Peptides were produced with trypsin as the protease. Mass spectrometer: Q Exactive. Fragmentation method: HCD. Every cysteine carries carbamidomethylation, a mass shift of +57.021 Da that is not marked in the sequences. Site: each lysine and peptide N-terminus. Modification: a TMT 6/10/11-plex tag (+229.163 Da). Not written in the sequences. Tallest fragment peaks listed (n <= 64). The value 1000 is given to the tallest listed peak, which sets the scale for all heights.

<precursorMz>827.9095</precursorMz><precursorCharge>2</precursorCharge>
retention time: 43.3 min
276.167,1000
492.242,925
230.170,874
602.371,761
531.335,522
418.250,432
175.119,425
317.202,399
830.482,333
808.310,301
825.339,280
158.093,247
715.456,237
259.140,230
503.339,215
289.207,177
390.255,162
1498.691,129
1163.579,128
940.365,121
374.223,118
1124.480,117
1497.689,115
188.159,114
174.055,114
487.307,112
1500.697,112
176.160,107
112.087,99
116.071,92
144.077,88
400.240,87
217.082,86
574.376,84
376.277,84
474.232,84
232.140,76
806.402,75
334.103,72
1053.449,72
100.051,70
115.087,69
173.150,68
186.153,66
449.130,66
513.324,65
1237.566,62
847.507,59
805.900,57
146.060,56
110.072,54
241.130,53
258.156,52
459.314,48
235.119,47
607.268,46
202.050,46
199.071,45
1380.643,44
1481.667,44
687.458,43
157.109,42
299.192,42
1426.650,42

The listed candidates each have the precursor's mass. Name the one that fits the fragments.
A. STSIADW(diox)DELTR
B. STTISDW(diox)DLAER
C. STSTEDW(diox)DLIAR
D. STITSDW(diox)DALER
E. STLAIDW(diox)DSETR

E = STLAIDW(diox)DSETR. b and y ion matches: 5 for A, 4 for B, 4 for C, 6 for D and 16 for E.

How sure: 90%
Annotated peaks:
175.119,y1
276.167,y2
492.242,y4
607.268,y5
825.339,y6
940.365,y7
1053.449,y8
1124.480,y9
1237.566,y10
317.202,b1
418.250,b2
531.335,b3
602.371,b4
715.456,b5
830.482,b6
1163.579,b8
157.109,y1-18
158.093,y1-17
258.156,y2-18
259.140,y2-17
474.232,y4-18
808.310,y6-17
400.240,b2-18
513.324,b3-18
289.207,a1
390.255,a2
503.339,a3
574.376,a4
687.458,a5
199.071,SE-18 internal
217.082,SE internal
334.103,DW(diox) internal
449.130,DW(diox)D internal
112.087,imm. R-17
230.170,whole tag